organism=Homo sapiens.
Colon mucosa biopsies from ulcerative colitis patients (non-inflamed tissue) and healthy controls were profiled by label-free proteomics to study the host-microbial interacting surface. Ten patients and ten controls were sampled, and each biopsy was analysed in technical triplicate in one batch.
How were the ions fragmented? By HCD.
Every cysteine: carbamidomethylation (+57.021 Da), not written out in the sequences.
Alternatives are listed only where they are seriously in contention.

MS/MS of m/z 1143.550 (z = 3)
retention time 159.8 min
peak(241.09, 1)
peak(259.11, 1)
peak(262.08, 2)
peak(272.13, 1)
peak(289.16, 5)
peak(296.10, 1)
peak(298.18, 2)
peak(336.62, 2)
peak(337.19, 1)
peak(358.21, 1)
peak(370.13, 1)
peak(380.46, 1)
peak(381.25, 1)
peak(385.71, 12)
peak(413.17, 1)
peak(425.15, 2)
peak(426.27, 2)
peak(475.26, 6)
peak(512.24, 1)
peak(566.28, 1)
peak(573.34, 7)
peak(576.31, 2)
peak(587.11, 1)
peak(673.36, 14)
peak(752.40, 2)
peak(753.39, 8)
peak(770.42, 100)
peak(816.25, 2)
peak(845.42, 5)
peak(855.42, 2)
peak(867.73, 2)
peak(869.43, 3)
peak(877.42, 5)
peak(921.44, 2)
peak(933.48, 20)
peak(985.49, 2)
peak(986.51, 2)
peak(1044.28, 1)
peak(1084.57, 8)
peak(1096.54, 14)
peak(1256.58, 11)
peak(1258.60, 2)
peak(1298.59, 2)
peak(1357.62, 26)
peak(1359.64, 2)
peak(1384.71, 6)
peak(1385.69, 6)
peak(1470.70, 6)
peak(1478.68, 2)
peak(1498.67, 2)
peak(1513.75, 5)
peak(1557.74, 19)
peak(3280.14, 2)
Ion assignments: 262.08 TC internal, 272.13 y2-NH3, 289.16 y2, 298.18 SPI internal, 337.19 y6++, 358.21 PIF internal, 385.71 y7++, 425.15 TCY internal, 426.27 b4, 475.26 y4, 573.34 b5, 576.31 y5, 673.36 y6, 752.40 y7-H2O, 753.39 y7-NH3, 770.42 y7, 933.48 y8, 985.49 b9, 1084.57 b10, 1096.54 y9, 1256.58 y10, 1357.62 y11, 1384.71 b13, 1470.70 y12, 1513.75 b14, 1557.74 y13
Top candidate: KSPIFGPEEVNSVEGN(+0.98)SVSITCYYPPTSVNR, probability 65% / KSPIFGPEEVNSVEGNSVSITCYYPPTSVNR at M+1, probability 30%
Observed mass: 3427.628 Da